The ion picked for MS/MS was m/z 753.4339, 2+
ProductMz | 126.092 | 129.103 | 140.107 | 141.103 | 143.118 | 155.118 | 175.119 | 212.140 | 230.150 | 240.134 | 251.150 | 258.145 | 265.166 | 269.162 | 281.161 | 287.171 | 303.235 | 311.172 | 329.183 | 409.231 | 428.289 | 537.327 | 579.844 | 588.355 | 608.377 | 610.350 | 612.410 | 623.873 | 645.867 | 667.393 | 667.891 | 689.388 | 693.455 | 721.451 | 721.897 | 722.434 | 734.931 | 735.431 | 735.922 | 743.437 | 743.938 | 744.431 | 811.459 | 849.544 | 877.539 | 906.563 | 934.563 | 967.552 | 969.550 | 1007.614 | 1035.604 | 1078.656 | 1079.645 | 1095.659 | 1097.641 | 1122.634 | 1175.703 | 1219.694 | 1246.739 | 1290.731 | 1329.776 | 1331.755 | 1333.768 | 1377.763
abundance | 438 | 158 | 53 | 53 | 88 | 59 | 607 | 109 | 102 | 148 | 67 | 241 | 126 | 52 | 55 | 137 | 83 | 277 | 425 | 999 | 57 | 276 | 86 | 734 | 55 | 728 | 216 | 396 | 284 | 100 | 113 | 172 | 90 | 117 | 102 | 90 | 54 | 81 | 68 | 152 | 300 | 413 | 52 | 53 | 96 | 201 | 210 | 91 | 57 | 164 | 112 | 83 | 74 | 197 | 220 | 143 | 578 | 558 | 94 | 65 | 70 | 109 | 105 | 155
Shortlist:
1) KSAPSTGGVK[Propionyl]KPHR (0.80)
2) KSAPSTGGVKK[Propionyl]PHR (0.05)
Too few site-determining ions to place the modification firmly.
Protein match: Histone H3.3 (H3-3A, P84243)
Organism: Homo sapiens
Marked peaks (first sequence): 175.119 (y1), 409.231 (y3), 537.327 (y4), 721.451 (y5), 877.539 (y7), 934.563 (y8), 1035.604 (y9), 1122.634 (y10), 1219.694 (y11), 610.350 (y11++), 1290.731 (y12), 645.867 (y12++), 1377.763 (y13), 689.388 (y13++), 287.171 (b3), 969.550 (b10), 1097.641 (b11), 1331.755 (b13), 269.162 (b3-H2O), 744.431 (p-H2O++)

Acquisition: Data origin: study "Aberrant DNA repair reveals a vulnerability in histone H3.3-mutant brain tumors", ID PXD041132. Derived from Homo sapiens. The sample: strain: U2OS; material: cells (histone gel bands from total extract). Proteins were proteolysed with trypsin. The spectra come from Q Exactive HF, and fragmentation was by HCD.